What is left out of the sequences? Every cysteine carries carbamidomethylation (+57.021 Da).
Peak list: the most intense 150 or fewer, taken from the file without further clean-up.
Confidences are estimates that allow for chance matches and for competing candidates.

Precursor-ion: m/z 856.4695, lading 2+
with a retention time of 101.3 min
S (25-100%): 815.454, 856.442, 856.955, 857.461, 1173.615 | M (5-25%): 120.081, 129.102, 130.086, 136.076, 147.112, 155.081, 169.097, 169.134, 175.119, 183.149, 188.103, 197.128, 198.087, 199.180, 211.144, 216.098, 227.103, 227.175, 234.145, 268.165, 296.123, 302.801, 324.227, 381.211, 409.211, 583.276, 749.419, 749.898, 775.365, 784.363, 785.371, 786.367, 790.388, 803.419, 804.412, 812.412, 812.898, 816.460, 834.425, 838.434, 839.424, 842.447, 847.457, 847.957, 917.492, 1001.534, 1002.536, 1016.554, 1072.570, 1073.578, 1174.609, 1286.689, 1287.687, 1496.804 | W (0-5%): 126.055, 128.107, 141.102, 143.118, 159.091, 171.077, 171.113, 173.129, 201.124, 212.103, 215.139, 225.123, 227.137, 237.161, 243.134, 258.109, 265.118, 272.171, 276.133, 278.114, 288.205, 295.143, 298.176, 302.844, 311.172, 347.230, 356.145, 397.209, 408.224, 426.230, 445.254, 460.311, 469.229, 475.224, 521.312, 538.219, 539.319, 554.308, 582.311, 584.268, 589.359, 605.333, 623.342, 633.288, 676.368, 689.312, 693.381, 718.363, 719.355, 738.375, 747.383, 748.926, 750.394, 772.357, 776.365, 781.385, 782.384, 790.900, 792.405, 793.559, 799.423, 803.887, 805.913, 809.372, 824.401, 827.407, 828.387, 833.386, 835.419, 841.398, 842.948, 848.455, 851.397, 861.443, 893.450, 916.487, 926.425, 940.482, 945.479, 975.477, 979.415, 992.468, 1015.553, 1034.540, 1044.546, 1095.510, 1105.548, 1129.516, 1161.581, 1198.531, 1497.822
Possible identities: {"QSPLITAWPEELISK": "99%"}
Modifications: none
Protein: GDH/6PGL endoplasmic bifunctional protein (H6pd, Q8CFX1)
Residues: 550-564
Taxon: Mus musculus
Measured neutral mass: 1710.924 Da
Order taken from the database: Q1-S2, P3-L4, P9-E10
Peaks accounted for:
y1-H2O	129.10
y1-NH3	130.09
y1	147.11
immonium W	159.09
a2	188.10
b2-H2O	198.09
b2	216.10
y2	234.15
b3-H2O	295.14
b3-NH3	296.12
internal-SPL	298.18
internal-PLI	324.23
y3	347.23
internal-PEE	356.15
y7++	408.22
b4-NH3	409.21
b4	426.23
y4	460.31
internal-PEEL	469.23
b5-H2O	521.31
b5	539.32
internal-PEELI	582.31
y5	589.36
b6-NH3	623.34
b7-H2O	693.38
y13++	748.93
y7	815.45
y7 M+1	816.46
p-H2O++	847.46
p-NH3++	847.96
p-NH3++ M+1	848.46
y8	1001.53
y8 M+1	1002.54
y9	1072.57
y9 M+1	1073.58
b10-H2O	1105.55
y10	1173.62
y10 M+1	1174.61
y11	1286.69
y11 M+1	1287.69

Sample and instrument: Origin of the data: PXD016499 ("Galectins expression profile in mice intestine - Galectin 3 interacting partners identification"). The sample is from Mus musculus. Conditions of this sample: strain: C57BL/6; material: jejunum enterocytes. Digestion: trypsin. MS2 fragmentation method: HCD.